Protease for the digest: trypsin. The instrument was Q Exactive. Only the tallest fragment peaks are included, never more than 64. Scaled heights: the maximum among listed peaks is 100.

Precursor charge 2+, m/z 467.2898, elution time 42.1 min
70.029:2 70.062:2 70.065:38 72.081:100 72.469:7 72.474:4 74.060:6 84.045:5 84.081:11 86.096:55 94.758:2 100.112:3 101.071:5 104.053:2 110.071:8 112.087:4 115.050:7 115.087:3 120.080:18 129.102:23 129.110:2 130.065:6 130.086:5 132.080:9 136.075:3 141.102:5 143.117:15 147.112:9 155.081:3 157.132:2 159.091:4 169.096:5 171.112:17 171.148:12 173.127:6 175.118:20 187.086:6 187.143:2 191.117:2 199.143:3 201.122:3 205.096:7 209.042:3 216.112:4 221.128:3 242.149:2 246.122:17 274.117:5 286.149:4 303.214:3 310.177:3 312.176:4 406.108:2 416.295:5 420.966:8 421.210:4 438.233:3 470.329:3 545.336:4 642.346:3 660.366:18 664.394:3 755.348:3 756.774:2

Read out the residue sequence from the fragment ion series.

The precursor m/z of 467.2898 at charge 2+ translates to a neutral mass of 932.565 Da.

y series (read from the C-terminus; start 19.018, water plus a proton):
y1 147.112: +128.094 = K
y2 310.177: +163.065 = Y
y3 438.233: +128.056 = Q
y5 664.394: +226.161 = a mass that would fit L/I + L/I
Interval from the last y ion to the full peptide (MH+): 269.18 = a gap that could be L/I + R

These singly charged ions give only part of the sequence: <269.18><226.161>QYK.

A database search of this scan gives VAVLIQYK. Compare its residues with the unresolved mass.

- VAV: calculated 269.174, observed 269.18
- LI: calculated 226.168, observed 226.161
Peptide mass: 932.570 Da (calculated).

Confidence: very high, 98%
Labelled peaks: V immonium at 72.081, Q-NH3 immonium at 84.045, K-NH3 immonium at 84.081, L/I immonium at 86.096, Q immonium at 101.071, y(1)-H2O at 129.102, y(1)-NH3 at 130.086, Y immonium at 136.075, a(2) at 143.117, y(1) at 147.112, b(2) at 171.112, y(2) at 310.177, y(3)-NH3 at 421.210, y(3) at 438.233, y(5) at 664.394